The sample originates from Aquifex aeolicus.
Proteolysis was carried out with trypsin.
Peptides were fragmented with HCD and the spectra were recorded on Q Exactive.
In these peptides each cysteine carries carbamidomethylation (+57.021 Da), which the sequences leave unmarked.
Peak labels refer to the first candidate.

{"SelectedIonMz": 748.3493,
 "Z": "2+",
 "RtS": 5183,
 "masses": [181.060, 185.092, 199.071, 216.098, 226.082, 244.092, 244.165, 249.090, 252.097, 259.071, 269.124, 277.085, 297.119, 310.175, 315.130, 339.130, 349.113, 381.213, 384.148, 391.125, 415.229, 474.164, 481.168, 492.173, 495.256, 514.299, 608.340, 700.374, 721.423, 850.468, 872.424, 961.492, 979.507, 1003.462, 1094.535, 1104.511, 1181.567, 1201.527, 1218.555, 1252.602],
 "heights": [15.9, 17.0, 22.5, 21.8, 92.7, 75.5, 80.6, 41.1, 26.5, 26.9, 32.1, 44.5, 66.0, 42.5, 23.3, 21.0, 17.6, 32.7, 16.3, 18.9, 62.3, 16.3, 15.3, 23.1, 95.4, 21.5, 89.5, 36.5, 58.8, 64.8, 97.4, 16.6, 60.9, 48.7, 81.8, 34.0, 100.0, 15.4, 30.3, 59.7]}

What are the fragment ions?
y2: 310.175
y3: 381.213
y4: 495.256
y5: 608.340
y6: 721.423
y7: 850.468
y8: 979.507
y9: 1094.535
y10: 1181.567
y11: 1252.602
b2: 244.092
b3: 315.130
y8-H2O: 961.492
b2-H2O: 226.082
b3-H2O: 297.119
b4-H2O: 384.148
a2: 216.098

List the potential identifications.
ENASDEEIINAYK
Assignment confidence: very strong
Further peaks fit a co-eluting peptide: M[+15.9949]ENTMGDWVGNPK/2 at m/z 747.82, with y2 244.165, b2 277.085, b3 391.125, y4 415.229, b4 492.173, y5 514.299, y6 700.374, y8 872.424, y9 1003.462, y10 1104.511, y11 1218.555